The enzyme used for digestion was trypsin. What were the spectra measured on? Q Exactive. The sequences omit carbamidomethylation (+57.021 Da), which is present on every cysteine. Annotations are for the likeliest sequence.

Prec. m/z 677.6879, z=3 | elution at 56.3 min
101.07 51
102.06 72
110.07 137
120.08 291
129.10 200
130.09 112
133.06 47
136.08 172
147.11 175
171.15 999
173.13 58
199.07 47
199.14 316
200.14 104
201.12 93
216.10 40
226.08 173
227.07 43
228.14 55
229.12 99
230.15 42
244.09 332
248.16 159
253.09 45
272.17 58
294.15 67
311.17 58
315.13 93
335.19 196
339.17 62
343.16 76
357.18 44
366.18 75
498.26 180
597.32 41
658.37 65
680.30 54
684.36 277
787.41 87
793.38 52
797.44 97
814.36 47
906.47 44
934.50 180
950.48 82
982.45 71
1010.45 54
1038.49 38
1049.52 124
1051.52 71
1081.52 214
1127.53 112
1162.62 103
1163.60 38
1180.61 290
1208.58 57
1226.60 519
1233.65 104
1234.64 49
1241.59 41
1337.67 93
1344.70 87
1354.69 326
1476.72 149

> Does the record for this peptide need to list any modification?
No, none.

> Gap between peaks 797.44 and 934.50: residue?
It works out to 137.06, which fits histidine (H) (residue mass 137.06).

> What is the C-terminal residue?
Lysine [K].

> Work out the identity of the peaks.
147.11 -> y1 +K | 248.16 -> y2 +T | 335.19 -> y3 +S | 498.26 -> y4 +Y | 597.32 -> y5 +V | 684.36 -> y6 +S | 797.44 -> y7 +I | 934.50 -> y8 +H | 1049.52 -> y9 +D | 1162.62 -> y10 +L | 1233.65 -> y11 +A | 199.14 -> b2 +VV | 129.10 -> y1-18 | 130.09 -> y1-17 | 230.15 -> y2-18 | 171.15 -> a2 | 173.13 -> int(IS-28) | 200.14 -> int(NI-28) | 201.12 -> int(IS) | 216.10 -> int(EN-28) | 226.08 -> int(EN-18) | 228.14 -> int(NI) | 229.12 -> int(VE) | 244.09 -> int(EN) | 253.09 -> int(DH) | 315.13 -> int(DQA) | 339.17 -> int(ENI-18) | 343.16 -> int(VEN) | 357.18 -> int(ENI) | 366.18 -> int(LDH) | 101.07 -> imm(Q) | 102.06 -> imm(E) | 110.07 -> imm(H) | 136.08 -> imm(Y)

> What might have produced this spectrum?
* VVENIDQALDHISVYSTK: 99%

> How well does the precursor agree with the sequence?
The computed m/z is 677.6846; the error is therefore +4.8 ppm.